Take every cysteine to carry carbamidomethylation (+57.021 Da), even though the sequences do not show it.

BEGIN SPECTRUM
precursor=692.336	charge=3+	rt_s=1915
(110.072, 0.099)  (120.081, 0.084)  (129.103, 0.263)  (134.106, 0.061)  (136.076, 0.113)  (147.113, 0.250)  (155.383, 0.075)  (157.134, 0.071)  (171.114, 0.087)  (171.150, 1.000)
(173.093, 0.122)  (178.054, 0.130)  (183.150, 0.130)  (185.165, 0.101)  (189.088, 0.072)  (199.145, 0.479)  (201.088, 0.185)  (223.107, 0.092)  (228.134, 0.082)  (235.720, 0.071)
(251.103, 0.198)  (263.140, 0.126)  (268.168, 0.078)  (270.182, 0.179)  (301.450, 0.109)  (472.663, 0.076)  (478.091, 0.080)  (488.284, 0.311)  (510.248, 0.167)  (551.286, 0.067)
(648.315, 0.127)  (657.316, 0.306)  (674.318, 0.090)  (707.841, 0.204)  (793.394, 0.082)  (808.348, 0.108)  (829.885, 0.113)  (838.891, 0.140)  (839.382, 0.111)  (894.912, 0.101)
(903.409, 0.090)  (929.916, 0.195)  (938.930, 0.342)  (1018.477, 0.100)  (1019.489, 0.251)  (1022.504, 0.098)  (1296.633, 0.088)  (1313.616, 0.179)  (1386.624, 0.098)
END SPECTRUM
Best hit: VVAEFDTPGHTQSW[Dioxidation]GNGIK - 85%
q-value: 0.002
Organism: Danio rerio
Ions assigned:
immonium H	110.072
immonium F	120.081
y1-H2O+	129.103
y1+	147.113
int VA	171.114
a2+	171.150
int AE-CO	173.093
b2+	199.145
int AE	201.088
b3+	270.182
y5+	488.284
y12-H2O++	648.315
y12++	657.316
y13++	707.841
y7+	793.394
y15-H2O++	829.885
y15++	838.891
y16++	903.409
y17-H2O++	929.916
y17++	938.930
y12+	1313.616

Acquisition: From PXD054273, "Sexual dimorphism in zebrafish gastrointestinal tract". Sample species: Danio rerio. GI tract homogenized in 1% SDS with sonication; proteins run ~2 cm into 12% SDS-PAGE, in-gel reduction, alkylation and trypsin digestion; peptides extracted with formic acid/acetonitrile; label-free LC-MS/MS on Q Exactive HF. Experimental condition: material: gastrointestinal tract. Digestion enzyme: trypsin. Fragmentation was carried out by HCD, with Q Exactive HF as the instrument.